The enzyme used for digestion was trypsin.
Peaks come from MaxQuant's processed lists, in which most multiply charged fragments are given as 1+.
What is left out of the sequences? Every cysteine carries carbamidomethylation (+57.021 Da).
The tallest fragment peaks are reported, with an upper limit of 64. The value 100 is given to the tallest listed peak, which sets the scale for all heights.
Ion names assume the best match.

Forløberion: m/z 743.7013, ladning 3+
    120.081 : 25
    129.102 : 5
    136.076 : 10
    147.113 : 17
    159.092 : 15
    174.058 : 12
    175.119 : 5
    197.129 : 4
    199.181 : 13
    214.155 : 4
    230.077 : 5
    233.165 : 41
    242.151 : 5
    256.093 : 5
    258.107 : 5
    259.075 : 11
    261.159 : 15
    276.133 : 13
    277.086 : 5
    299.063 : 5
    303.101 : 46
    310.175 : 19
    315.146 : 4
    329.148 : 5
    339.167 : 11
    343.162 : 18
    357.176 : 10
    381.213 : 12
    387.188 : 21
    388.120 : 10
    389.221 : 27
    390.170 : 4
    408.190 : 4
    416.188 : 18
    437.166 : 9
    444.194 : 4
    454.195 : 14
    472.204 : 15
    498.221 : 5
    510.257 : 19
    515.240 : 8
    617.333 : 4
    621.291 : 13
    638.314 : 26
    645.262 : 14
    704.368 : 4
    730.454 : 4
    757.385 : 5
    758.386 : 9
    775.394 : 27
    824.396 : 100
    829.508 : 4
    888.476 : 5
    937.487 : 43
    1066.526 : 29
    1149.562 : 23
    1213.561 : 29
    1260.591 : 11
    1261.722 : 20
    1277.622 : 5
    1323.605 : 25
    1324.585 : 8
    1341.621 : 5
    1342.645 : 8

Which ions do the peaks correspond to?
147.113 y1
310.175 y2
381.213 y3
510.257 y4
638.314 y5
824.396 y6
937.487 y7
1066.526 y8
1213.561 y9
1341.621 y10
261.159 b2
389.221 b3
617.333 b5
704.368 b6
775.394 b7
888.476 b8
129.102 y1-H2O
621.291 y5-NH3
1149.562 y9-CH4SO
1277.622 y10-CH4SO
1323.605 y10-H2O
1324.585 y10-NH3
757.385 b7-H2O
758.386 b7-NH3
233.165 a2
214.155 int QL-CO
242.151 int QL
258.107 int QE
259.075 int M[Oxidation]E-H2O
276.133 int FQ
277.086 int M[Oxidation]E
315.146 int WQ
329.148 int QEA
357.176 int QLD
387.188 int LDSA
390.170 int M[Oxidation]EL
120.081 F immonium
136.076 Y immonium
159.092 W immonium

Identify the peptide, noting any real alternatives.
LFQLDSAIQM[Oxidation]ELWQEAYK
Estimated confidence: near certain
Not ruled out: none found

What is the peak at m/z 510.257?
That's y4 at m/z 510.257, in other words the last 4 residues (EAYK), charge 1+.

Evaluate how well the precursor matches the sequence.
Theory gives m/z 743.7014; the error is then -0.1 ppm.

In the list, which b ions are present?
b2, b3, b5, b6, b7 and b8.